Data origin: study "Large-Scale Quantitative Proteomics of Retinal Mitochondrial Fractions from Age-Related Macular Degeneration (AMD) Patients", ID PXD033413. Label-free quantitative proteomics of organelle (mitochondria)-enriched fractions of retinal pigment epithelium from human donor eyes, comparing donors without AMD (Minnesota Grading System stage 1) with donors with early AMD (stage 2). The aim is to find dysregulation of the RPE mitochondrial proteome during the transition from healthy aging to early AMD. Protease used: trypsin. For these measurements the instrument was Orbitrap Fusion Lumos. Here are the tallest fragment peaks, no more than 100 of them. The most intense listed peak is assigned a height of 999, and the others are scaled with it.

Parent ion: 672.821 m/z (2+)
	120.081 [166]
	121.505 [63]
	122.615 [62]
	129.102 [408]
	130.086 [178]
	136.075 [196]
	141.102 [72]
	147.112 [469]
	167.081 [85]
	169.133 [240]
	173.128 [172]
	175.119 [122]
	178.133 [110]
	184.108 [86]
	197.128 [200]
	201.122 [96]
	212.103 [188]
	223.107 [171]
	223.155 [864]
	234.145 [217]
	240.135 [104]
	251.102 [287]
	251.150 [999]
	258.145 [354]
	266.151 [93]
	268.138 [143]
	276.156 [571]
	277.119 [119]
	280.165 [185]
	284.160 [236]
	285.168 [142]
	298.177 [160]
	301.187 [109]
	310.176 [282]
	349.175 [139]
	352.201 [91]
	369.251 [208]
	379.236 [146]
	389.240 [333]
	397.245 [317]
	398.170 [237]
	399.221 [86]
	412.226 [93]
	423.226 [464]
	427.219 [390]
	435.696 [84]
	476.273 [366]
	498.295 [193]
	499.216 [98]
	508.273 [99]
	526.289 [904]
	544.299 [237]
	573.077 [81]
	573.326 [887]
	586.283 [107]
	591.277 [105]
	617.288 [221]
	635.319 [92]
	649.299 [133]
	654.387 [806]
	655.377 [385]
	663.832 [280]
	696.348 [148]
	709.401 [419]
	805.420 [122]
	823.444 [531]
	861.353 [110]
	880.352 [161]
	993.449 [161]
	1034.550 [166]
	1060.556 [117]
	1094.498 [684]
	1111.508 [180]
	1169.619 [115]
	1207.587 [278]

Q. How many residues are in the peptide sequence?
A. 11 residues long.

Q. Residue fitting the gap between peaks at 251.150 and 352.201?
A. It works out to 101.051, which fits threonine (T) (residue mass 101.048).

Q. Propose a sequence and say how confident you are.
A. HLTLAC[+57.0215]HYDSK
Posterior probability: 0.99

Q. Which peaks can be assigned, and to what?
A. 129.102 [y1-H2O+], 130.086 [y1-NH3+], 136.075 [imm(Y)], 147.112 [y1+], 223.155 [a2+], 234.145 [y2+], 251.150 [b2+], 349.175 [y3+], 352.201 [b3+], 649.299 [y5+], 696.348 [b6+], 880.352 [y7+], 993.449 [y8+], 1094.498 [y9+], 1111.508 [b9+], 1207.587 [y10+]

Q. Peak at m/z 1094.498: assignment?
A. The m/z 1094.498 peak is y9+, meaning the last 9 residues (TLACHYDSK), charge 1+.